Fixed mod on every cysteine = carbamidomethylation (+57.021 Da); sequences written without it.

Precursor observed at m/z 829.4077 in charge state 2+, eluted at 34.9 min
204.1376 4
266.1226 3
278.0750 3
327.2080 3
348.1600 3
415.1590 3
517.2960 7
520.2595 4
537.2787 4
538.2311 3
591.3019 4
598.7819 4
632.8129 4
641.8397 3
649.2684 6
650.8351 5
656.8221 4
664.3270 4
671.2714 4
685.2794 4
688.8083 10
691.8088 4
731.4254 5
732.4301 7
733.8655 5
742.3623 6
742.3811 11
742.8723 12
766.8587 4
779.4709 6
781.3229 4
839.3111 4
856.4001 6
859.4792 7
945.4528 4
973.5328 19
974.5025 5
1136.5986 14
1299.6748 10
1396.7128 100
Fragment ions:
| m/z | ion |
|---|---|
| 204.1376 | y2 |
| 517.2960 | y5 |
| 731.4254 | y7 |
| 859.4792 | y8 |
| 973.5328 | y9 |
| 1136.5986 | y10 |
| 1299.6748 | y11 |
| 1396.7128 | y12 |
| 742.3811 | y13++ |
| 685.2794 | b6 |
| 733.8655 | y13-NH3++ |
| 781.3229 | b7-H2O |
| 538.2311 | internal PYYN |
First choice: SSSPYYNQTLEALGK (99%)
Theoretical neutral mass: 1656.7995 Da; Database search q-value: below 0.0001; Protein's organism: Brucella abortus; Order not shown by the fragments: T9-L10, E11-L13, G14-K15

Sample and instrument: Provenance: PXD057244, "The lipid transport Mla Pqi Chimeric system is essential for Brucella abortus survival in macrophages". The sample analysed here came from Brucella abortus. Sample conditions: material: cell lysate; extract: Strep-tag affinity pull-down of MpcA (MagStrep XT beads). The peptides come from proteins digested with trypsin. MS instrument: timsTOF Pro.